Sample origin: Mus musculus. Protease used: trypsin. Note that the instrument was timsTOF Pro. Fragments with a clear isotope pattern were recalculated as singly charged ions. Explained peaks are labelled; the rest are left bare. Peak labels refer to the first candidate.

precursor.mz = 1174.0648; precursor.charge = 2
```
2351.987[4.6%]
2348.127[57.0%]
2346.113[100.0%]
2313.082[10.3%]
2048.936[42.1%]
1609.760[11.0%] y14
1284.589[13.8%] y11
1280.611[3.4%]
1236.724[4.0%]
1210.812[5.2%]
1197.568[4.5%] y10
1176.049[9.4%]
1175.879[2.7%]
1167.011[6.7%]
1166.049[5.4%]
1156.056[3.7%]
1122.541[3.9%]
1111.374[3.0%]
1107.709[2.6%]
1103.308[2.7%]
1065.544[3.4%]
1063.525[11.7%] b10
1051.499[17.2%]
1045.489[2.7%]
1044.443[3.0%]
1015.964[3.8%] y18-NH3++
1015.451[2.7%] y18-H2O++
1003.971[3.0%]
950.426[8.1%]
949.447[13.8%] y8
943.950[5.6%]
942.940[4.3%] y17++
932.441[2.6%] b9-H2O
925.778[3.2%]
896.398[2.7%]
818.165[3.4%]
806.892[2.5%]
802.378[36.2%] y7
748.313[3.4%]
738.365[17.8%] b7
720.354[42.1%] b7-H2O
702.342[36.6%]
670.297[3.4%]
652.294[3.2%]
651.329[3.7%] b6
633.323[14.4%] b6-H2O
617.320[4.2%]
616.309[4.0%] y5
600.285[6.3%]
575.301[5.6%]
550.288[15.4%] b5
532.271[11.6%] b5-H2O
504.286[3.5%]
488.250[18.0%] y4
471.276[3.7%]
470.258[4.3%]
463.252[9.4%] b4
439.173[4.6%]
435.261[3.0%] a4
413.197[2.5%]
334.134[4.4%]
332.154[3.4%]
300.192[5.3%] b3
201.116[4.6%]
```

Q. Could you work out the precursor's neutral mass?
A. The calculation (m/z − 1.00728) × 2 returns 2346.115 Da.

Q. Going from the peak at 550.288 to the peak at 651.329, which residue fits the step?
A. Gap 101.041: threonine (T), residue mass 101.048.

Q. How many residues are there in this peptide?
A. It contains 21 residues.

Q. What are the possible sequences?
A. TVVYSTSPDISFTFGEQNQAR
Conf.: near certain
Alternatives: none close

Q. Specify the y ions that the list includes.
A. y4, y5, y7, y8, y10, y11, y14 and y17.

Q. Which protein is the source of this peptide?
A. Ecto-ADP-ribosyltransferase 3 (Art3, Q8R2G4), residues 159 to 179.

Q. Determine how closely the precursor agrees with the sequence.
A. Expected m/z 1174.0637; deviation +1.0 ppm.

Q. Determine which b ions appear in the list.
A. b3, b4, b5, b6, b7 and b10.